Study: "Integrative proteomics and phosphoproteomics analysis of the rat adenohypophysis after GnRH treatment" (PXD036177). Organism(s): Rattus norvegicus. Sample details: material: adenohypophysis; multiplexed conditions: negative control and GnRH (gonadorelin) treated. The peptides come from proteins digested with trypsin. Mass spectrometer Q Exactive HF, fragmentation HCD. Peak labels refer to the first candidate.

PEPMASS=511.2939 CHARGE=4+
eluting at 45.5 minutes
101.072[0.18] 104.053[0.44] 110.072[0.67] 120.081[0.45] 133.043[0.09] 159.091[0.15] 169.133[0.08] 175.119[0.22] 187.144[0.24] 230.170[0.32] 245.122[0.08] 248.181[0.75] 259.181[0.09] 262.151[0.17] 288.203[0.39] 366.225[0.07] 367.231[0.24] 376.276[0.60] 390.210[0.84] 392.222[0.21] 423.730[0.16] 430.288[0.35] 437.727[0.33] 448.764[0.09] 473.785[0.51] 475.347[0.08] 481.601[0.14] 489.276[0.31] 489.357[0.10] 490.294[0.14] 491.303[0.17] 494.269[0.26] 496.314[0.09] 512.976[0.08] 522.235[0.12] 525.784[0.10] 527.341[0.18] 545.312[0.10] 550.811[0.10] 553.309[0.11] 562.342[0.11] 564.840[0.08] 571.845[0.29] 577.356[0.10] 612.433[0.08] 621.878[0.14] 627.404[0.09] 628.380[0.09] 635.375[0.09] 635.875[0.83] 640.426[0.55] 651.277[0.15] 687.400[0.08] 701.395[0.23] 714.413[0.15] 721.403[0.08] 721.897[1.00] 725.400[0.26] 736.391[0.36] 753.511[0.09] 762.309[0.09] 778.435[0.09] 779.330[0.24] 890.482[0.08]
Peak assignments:
  104.053 immonium M
  110.072 immonium H
  120.081 immonium F
  230.170 cleaved tag
  376.276 y1
  430.288 b2
  491.303 y2
  525.784 b8^2
  545.312 y3-NH3
  562.342 y3
  701.395 b5-H2O
  778.435 y12^2
Interpretation: [TMT6plex]-SLGTMPPHVFAIADK[TMT6plex]
Estimated confidence: 90%
PTMs: a TMT 6/10/11-plex tag on the N-terminus and a TMT 6/10/11-plex tag on K15; Calculated monoisotopic mass: 2041.1436 Da; Mass error: +1.4 ppm; Bond coverage: 6 of 14; Measured neutral mass: 2041.146 Da